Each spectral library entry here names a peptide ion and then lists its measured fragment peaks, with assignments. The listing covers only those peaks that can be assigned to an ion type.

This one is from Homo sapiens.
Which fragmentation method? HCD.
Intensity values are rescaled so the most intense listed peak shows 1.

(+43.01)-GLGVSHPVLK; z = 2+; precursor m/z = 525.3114
110.0719(0.15) <H immonium>
129.1028(0.37) <y1-18>
130.0869(0.20) <y1-17>
143.1185(0.42) <internal-LG-28>
147.1135(0.24) <y1>
157.0978(0.04) <internal-GV>
169.1343(0.06) <internal-PV-28>
171.1135(0.14) <internal-LG>
186.1242(0.10) <a2>
197.1042(0.08) <internal-SH-28>
197.1293(0.16) <internal-PV>
214.1195(0.49) <b2>
225.0991(0.15) <internal-SH>
235.1195(0.05) <internal-HP>
242.1876(0.07) <y2-18>
244.1293(0.03) <internal-GVS>
260.1983(0.27) <y2>
271.1414(0.62) <b3>
310.2139(0.12) <internal-PVL>
331.7029(0.03) <y6-18(2+)>
340.7098(0.09) <y6(2+)>
359.2668(0.05) <y3>
370.2108(0.05) <b4>
381.1900(0.18) <internal-GVSH>
390.2433(0.06) <y7(2+)>
418.7547(0.14) <y8(2+)>
421.2206(0.13) <internal-VSHP>
456.3202(1.00) <y4>
475.2959(0.06) <y9(2+)>
576.2923(0.05) <b6-18>
593.3788(0.09) <y5>
662.4019(0.06) <y6-18>
680.4119(0.50) <y6>
779.4808(0.12) <y7>
790.4271(0.05) <b8>
836.5035(0.75) <y8>
How sure: almost certain

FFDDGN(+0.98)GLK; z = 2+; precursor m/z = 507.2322
120.0806(1.00) <F immonium>
129.1020(0.09) <y1-18>
130.0864(0.04) <y1-17>
147.1123(0.08) <y1>
260.1963(0.03) <y2>
267.1483(0.22) <a2>
295.1426(0.02) <b2>
317.2173(0.13) <y3>
432.2444(0.03) <y4>
489.2660(0.09) <y5>
604.2925(0.06) <y6>
701.3043(0.02) <y7-18>
719.3173(0.17) <y7>
866.3840(0.06) <y8>
How sure: almost certain